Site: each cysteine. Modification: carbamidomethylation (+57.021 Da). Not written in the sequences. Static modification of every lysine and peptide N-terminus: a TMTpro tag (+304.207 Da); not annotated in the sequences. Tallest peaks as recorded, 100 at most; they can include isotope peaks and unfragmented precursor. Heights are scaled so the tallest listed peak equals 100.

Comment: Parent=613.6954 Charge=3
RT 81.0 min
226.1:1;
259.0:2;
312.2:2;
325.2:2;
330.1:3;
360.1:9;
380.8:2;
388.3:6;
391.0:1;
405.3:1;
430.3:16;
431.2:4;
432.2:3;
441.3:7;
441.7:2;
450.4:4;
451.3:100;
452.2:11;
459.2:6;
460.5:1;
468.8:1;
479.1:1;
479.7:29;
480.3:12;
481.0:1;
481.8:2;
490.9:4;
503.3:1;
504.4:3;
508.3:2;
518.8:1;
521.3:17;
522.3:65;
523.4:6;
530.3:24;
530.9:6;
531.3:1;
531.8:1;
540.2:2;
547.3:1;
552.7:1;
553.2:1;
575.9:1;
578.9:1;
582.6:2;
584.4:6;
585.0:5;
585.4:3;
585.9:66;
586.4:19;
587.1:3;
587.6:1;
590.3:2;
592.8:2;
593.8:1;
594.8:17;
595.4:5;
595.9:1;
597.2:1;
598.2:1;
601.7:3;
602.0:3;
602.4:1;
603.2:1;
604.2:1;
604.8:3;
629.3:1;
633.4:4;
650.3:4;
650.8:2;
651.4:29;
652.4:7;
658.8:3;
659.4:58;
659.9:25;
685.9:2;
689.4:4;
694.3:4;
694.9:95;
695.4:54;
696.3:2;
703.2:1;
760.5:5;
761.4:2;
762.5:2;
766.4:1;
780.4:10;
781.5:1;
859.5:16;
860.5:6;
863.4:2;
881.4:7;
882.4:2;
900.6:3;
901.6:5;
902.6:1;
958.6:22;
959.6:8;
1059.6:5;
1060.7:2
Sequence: DGIVAVVTEEAK, very strong, 99%
Molecular formula: C69[13C]14H141N15[15N]4O26
Explained intensity: 72%
Backbone bonds with an ion: 9 of 11
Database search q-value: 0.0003
From protein: Pyrrolo-quinoline quinone repeat domain-containing protein (KY5_3345c, A0A291QA52)
Residues: 294-305
Observed mass: 1838.064 Da
What each peak is:
- y1, 451.3
- b11^2, 694.9
- b9-H2O^2, 585.9
- y2, 522.3
- b10^2, 659.4
- y3, 651.4
- b7^2, 479.7
- b8^2, 530.3
- b7, 958.6
- b9^2, 594.8
- b8-H2O^2, 521.3
- b6, 859.5
- b6^2, 430.3
- y1 13C, 452.2
- y4, 780.4
- b7 13C, 959.6
- y5^2, 441.3
- y5, 881.4
- y3 13C, 652.4
- y2 13C, 523.4
- b2-H2O, 459.2
- b6 13C, 860.5
- b5, 760.5
- b8, 1059.6
- y6^2, 490.9
- b4, 689.4
- y3-H2O, 633.4
- b3, 590.3
- y5 13C, 882.4
- b8 13C, 1060.7
- y5-H2O, 863.4
- b5 13C, 761.4
- y4 13C, 781.5

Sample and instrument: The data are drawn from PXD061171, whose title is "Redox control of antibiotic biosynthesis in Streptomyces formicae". Organism(s): Streptomyces formicae. Experimental condition: material: whole-cell biomass; medium: SFM agar; time: 5 days growth. The proteins had been digested by trypsin. The mass spectrometer used was Orbitrap Eclipse, with CID as the fragmentation method. Fragment m/z values are accurate only to about 0.5.